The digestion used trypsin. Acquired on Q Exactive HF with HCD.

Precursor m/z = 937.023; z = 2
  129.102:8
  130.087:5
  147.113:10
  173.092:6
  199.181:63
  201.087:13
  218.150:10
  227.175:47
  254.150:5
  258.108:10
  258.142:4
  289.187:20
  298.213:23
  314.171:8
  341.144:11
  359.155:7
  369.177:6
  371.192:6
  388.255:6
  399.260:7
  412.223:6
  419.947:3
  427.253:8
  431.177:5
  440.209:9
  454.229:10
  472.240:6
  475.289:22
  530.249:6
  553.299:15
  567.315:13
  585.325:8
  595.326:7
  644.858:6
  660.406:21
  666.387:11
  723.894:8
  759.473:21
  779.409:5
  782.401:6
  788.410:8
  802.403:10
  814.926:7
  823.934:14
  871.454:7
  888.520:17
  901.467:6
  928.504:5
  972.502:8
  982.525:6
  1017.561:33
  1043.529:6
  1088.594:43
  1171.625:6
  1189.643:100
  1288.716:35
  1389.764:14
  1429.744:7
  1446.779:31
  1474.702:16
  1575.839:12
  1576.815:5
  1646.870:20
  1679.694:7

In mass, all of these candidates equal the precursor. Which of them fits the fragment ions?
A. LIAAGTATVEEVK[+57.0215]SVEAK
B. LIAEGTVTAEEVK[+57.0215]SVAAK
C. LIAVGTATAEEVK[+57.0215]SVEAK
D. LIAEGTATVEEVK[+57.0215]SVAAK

The peptide is LIAEGTVTAEEVK[+57.0215]SVAAK (B).

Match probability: 0.90
Fragment annotation:
  129.102 y(1)-H2O
  130.087 y(1)-NH3
  147.113 y(1)
  173.092 int. TA
  199.181 a(2)
  201.087 int. AE
  218.150 y(2)
  227.175 b(2)
  258.108 int. AEG
  289.187 y(3)
  298.213 b(3)
  314.171 int. IAE
  359.155 int. AEGT
  371.192 int. IAEG
  388.255 y(4)
  399.260 a(4)
  427.253 b(4)
  431.177 int. TAEE
  475.289 y(5)
  567.315 b(6)-H2O
  585.325 b(6)
  595.326 y(11)++
  644.858 y(12)++
  660.406 y(6)
  666.387 b(7)-H2O
  723.894 y(14)++
  759.473 y(7)
  779.409 y(15)-H2O++
  788.410 y(15)++
  814.926 y(16)-H2O++
  823.934 y(16)++
  888.520 y(8)
  928.504 p-NH3++
  1017.561 y(9)
  1088.594 y(10)
  1171.625 y(11)-H2O
  1189.643 y(11)
  1288.716 y(12)
  1389.764 y(13)
  1429.744 y(14)-NH3
  1446.779 y(14)
  1575.839 y(15)
  1646.870 y(16)